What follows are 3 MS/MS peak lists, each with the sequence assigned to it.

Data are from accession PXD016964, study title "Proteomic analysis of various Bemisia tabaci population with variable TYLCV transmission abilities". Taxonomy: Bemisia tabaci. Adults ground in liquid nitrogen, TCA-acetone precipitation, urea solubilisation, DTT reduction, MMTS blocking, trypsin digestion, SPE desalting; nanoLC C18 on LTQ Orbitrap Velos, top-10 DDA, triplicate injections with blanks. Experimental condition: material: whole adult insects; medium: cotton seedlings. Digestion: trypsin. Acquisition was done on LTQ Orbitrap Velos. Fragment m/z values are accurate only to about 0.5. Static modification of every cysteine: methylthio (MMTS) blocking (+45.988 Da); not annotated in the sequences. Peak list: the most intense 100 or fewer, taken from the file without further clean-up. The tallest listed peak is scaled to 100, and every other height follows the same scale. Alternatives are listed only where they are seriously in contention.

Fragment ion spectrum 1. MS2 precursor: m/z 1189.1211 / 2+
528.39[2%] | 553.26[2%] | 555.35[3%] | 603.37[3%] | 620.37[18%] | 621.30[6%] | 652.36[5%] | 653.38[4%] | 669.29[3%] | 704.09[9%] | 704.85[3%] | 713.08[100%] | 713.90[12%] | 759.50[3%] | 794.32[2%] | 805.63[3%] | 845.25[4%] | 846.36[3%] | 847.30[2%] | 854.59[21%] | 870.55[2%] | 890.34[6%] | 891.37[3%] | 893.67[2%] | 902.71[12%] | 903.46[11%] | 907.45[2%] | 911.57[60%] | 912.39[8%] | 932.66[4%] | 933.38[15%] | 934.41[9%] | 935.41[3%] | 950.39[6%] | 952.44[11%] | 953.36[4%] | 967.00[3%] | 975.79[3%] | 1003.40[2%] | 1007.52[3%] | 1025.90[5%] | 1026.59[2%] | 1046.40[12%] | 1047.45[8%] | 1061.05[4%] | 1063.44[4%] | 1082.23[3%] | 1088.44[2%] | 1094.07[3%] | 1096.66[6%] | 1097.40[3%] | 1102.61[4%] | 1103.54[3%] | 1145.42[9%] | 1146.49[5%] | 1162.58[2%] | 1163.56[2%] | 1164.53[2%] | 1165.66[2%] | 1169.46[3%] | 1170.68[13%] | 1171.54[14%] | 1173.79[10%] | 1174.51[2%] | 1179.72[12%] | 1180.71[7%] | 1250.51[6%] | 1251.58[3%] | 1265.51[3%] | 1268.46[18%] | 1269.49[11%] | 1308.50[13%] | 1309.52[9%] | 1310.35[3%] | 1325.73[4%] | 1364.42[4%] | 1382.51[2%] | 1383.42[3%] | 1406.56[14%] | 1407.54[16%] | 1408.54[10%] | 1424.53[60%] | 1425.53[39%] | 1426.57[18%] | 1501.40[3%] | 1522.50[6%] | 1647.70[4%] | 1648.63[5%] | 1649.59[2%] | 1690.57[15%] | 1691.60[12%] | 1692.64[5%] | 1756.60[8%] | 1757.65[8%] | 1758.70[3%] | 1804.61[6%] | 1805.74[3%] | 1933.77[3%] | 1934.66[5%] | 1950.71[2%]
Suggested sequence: AIAAVENPADVYVISSRPYGQR as its M+1 isotope, 99%
Monoisotopic mass: 2375.2234 Da
Cleavages seen: 9 of 21
Source protein: Small ribosomal subunit protein uS2 (BEMITA_LOCUS2272, A0A9P0EX93)
Residues: 64-85
Species: Bemisia tabaci
Order not shown by the fragments: A1-A3, A4-E6, P8-D10, S15-R17, P18-R22
Fragment assignments: 620.37 [y5]; 950.39 [y8]; 1063.44 [y9]; 1162.58 [y10]; 1325.73 [y11]; 1424.53 [y12]; 713.08 [y12²⁺]; 854.59 [y15²⁺]; 911.57 [y16²⁺]; 1061.05 [y19²⁺]; 555.35 [b6]; 669.29 [b7]; 952.44 [b10]; 1756.60 [b17]; 933.38 [y8-NH3]; 1046.40 [y9-NH3]; 1145.42 [y10-NH3]; 1308.50 [y11-NH3]; 1406.56 [y12-H2O]; 1407.54 [y12-NH3]; 704.09 [y12-H2O²⁺]; 1933.77 [y17-NH3]; 652.36 [b7-NH3]; 1179.72 [precursor-H2O²⁺]; 621.30 [y5 iso1]; 953.36 [b10 iso1]; 1047.45 [y9-NH3 iso1]; 1146.49 [y10-NH3 iso1]; 1309.52 [y11-NH3 iso1]; 1408.54 [y12-NH3 iso1]; 1425.53 [y12 iso1]; 1757.65 [b17 iso1]

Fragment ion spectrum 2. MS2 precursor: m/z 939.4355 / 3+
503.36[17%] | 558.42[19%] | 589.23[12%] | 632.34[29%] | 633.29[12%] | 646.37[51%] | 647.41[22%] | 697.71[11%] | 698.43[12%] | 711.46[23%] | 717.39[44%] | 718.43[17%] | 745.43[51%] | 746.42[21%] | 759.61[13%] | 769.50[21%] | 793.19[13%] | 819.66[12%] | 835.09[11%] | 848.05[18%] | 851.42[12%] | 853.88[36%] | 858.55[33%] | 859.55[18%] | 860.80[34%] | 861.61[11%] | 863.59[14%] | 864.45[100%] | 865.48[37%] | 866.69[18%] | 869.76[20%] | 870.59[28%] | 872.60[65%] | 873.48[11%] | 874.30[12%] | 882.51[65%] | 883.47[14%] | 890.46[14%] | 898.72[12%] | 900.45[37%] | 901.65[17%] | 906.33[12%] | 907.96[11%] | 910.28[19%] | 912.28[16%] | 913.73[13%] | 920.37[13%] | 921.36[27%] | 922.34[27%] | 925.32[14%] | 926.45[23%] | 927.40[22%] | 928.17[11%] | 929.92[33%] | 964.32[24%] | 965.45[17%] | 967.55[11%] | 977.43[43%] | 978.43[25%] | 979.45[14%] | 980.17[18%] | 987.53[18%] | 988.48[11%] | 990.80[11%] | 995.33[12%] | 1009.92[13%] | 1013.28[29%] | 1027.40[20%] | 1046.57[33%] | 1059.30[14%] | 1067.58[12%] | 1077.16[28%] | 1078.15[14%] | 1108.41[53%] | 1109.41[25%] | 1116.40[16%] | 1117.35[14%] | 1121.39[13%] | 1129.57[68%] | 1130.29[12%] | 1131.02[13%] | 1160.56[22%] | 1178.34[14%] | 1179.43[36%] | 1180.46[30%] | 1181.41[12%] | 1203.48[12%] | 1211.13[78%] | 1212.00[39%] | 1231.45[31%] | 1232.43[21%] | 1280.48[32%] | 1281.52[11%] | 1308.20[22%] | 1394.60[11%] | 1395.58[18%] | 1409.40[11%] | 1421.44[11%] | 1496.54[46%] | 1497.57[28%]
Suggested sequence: SLGHYCQEITNEYDEEIIESLKR as its M+1 isotope, 99%
Monoisotopic mass: 2814.2840 Da
Cleavages seen: 12 of 22
Source protein: DUF3456 domain-containing protein (BEMITA_LOCUS9254, A0A9P0ADQ4)
Residues: 139-161
Species: Bemisia tabaci
Order not shown by the fragments: S1-L2, G3-H4, C6-E8, I9-T10, N11-E12, D14-E15, S20-R23
Fragment assignments: 503.36 [y4]; 632.34 [y5]; 745.43 [y6]; 858.55 [y7]; 987.53 [y8]; 1231.45 [y10]; 1394.60 [y11]; 819.66 [y13²⁺]; 926.45 [y15²⁺]; 1129.57 [y18²⁺]; 1211.13 [y19²⁺]; 1308.20 [y21²⁺]; 872.60 [y21³⁺]; 964.32 [b8]; 1178.34 [b10]; 1421.44 [b12]; 711.46 [b12²⁺]; 1160.56 [b10-H2O]; 633.29 [y5 iso1]; 746.42 [y6 iso1]; 859.55 [y7 iso1]; 965.45 [b8 iso1]; 988.48 [y8 iso1]; 1232.43 [y10 iso1]

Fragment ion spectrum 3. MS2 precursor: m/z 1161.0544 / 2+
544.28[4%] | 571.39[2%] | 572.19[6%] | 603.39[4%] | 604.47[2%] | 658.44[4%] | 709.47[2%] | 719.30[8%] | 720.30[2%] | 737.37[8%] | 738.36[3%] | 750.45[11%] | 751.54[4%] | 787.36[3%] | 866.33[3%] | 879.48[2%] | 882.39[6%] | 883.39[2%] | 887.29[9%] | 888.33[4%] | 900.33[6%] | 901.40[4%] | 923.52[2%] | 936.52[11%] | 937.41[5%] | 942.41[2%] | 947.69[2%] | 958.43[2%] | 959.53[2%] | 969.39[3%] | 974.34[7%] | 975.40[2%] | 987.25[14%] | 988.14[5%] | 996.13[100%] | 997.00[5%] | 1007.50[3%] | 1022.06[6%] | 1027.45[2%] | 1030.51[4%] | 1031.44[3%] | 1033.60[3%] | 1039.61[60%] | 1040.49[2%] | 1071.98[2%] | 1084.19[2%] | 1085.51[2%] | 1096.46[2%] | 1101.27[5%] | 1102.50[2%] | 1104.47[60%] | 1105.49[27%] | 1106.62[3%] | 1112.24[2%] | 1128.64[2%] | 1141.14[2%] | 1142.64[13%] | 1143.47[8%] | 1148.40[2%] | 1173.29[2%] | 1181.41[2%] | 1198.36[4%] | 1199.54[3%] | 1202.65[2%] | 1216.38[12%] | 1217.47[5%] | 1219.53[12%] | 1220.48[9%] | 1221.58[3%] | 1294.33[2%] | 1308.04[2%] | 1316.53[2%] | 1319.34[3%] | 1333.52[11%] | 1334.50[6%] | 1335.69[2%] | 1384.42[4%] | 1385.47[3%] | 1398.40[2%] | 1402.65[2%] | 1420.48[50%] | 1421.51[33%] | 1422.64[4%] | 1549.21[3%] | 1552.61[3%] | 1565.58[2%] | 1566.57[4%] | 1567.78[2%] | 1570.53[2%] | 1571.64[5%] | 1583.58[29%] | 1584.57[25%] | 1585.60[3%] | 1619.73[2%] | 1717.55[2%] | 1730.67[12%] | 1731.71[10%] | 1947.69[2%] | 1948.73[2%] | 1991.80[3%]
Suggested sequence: EISPYFYSNDPAGEFTELLK as its M+1 isotope, 90%; else EISPYFYSN(+0.98)DPAGEFTELLK, 5%
Monoisotopic mass: 2319.0947 Da
Cleavages seen: 14 of 19
Source protein: Juvenile hormone acid methyltransferase (BEMITA_LOCUS12602, A0A9P0AJP6)
Residues: 178-197
Species: Bemisia tabaci
Order not shown by the fragments: E1-I2, P4-Y5, T16-E17, L18-K20
Fragment assignments for the leading candidate: 603.39 [y5]; 750.45 [y6]; 879.48 [y7]; 936.52 [y8]; 1007.50 [y9]; 1104.47 [y10]; 1219.53 [y11]; 1333.52 [y12]; 1420.48 [y13]; 1583.58 [y14]; 1730.67 [y15]; 996.13 [y17²⁺]; 1039.61 [y18²⁺]; 737.37 [b6]; 900.33 [b7]; 987.25 [b8]; 1101.27 [b9]; 1216.38 [b10]; 1384.42 [b12]; 1570.53 [b14]; 1947.69 [b17]; 1316.53 [y12-NH3]; 1402.65 [y13-H2O]; 1565.58 [y14-H2O]; 1566.57 [y14-NH3]; 572.19 [b5-H2O]; 719.30 [b6-H2O]; 882.39 [b7-H2O]; 969.39 [b8-H2O]; 1084.19 [b9-NH3]; 1198.36 [b10-H2O]; 1552.61 [b14-H2O]; 604.47 [y5 iso1]; 720.30 [b6-H2O iso1]; 738.36 [b6 iso1]; 751.54 [y6 iso1]; 883.39 [b7-H2O iso1]; 901.40 [b7 iso1]; 937.41 [y8 iso1]; 988.14 [b8 iso1]; 1105.49 [y10 iso1]; 1199.54 [b10-H2O iso1]; 1217.47 [b10 iso1]; 1220.48 [y11 iso1]; 1334.50 [y12 iso1]; 1385.47 [b12 iso1]; 1421.51 [y13 iso1]; 1584.57 [y14 iso1]; 1731.71 [y15 iso1]; 1948.73 [b17 iso1]